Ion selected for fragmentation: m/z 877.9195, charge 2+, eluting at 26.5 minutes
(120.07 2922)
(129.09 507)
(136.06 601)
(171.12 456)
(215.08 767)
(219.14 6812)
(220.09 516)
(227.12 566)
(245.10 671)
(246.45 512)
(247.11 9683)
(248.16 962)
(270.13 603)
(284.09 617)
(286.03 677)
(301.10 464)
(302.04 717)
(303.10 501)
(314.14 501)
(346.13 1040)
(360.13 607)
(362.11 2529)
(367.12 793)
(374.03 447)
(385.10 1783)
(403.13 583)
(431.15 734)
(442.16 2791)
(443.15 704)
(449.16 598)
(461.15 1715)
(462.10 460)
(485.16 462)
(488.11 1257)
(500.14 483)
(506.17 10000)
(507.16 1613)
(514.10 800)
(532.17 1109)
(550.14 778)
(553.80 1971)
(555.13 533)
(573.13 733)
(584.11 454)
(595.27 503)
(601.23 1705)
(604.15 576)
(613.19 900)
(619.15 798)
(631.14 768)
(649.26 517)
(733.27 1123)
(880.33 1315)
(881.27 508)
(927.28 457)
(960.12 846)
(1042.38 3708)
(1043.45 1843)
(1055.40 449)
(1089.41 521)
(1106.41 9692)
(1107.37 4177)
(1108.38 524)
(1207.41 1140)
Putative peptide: VFVDSTPEFNLPM(ox)DK
Confidence: 0.99
Chemical formula: C79H119N17O26S
Bonds covered: 9 of 14
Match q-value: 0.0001
Protein match: Integrator complex subunit 9 (IntS9, Q95TS5)
Protein positions: 76-90
Neutral mass: 1753.824 Da
Stretches of unproven order: V1-F2, P7-E8, P12-K15
Peaks accounted for:
(120.07 2922) "imm. F"
(129.09 507) "y(1)-H2O"
(136.06 601) "?"
(171.12 456) "?"
(215.08 767) "?"
(219.14 6812) "a(2)"
(220.09 516) "?"
(227.12 566) "?"
(245.10 671) "y(2)-NH3"
(246.45 512) "?"
(247.11 9683) "b(2)"
(248.16 962) "?"
(270.13 603) "?"
(284.09 617) "?"
(286.03 677) "?"
(301.10 464) "?"
(302.04 717) "?"
(303.10 501) "?"
(314.14 501) "?"
(346.13 1040) "b(3)"
(360.13 607) "?"
(362.11 2529) "?"
(367.12 793) "?"
(374.03 447) "?"
(385.10 1783) "?"
(403.13 583) "?"
(431.15 734) "?"
(442.16 2791) "?"
(443.15 704) "?"
(449.16 598) "?"
(461.15 1715) "b(4)"
(462.10 460) "b(4) iso1"
(485.16 462) "?"
(488.11 1257) "y(4)-H2O"
(500.14 483) "?"
(506.17 10000) "y(4)"
(507.16 1613) "y(4) iso1"
(514.10 800) "?"
(532.17 1109) "?"
(550.14 778) "?"
(553.80 1971) "y(9)²⁺"
(555.13 533) "?"
(573.13 733) "?"
(584.11 454) "?"
(595.27 503) "?"
(601.23 1705) "y(5)-H2O"
(604.15 576) "?"
(613.19 900) "?"
(619.15 798) "y(5)"
(631.14 768) "b(6)-H2O"
(649.26 517) "b(6)"
(733.27 1123) "y(6)"
(880.33 1315) "y(7)"
(881.27 508) "y(7) iso1"
(927.28 457) "?"
(960.12 846) "?"
(1042.38 3708) "?"
(1043.45 1843) "?"
(1055.40 449) "?"
(1089.41 521) "y(9)-NH3"
(1106.41 9692) "y(9)"
(1107.37 4177) "y(9) iso1"
(1108.38 524) "?"
(1207.41 1140) "y(10)"

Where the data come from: The study's record names Drosophila melanogaster and Homo sapiens. Nuclear extracts, anti-FLAG agarose immunoprecipitation, S-Trap digestion with trypsin; nanoLC-MS/MS on C18 PepMap column, Orbitrap Fusion, positive mode top-speed DDA with ion-trap CID MS/MS, label free. Digestion protease: trypsin. Run on Orbitrap Fusion. Fragment masses are of low resolution, good to about 0.5 m/z.